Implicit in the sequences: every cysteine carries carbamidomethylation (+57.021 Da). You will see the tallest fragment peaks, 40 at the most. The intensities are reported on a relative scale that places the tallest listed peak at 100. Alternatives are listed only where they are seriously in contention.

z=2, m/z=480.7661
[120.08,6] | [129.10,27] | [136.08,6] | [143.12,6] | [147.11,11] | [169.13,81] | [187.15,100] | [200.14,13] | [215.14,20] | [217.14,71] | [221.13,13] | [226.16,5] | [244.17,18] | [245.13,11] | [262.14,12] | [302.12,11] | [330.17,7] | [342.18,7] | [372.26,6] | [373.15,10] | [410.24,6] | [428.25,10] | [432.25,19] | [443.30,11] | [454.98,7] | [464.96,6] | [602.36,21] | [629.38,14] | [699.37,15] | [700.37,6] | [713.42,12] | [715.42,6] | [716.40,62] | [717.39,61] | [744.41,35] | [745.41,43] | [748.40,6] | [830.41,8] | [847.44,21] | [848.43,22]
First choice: LMNGLGIDK (99%)
Mods: none | Calculated monoisotopic mass: 959.5110 Da | Error: +6.9 ppm | Explained intensity: 34% | Cleavages seen: 6 of 8 | Source protein: Tigger transposable element-derived protein 6 (TIGD6, Q17RP2) | Position in protein: 146-154 | Protein's organism: Homo sapiens | Observed mass: 959.518 Da
Fragment annotation: 147.11 = y1 | 262.14 = y2 | 432.25 = y4 | 602.36 = y6 | 716.40 = y7 | 847.44 = y8 | 245.13 = b2 | 129.10 = y1-H2O | 699.37 = y7-NH3 | 830.41 = y8-NH3 | 217.14 = a2 | 342.18 = int. NGLG

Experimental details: The sample derives from Homo sapiens. Protease for the digest: trypsin. The peptide ions were fragmented by HCD.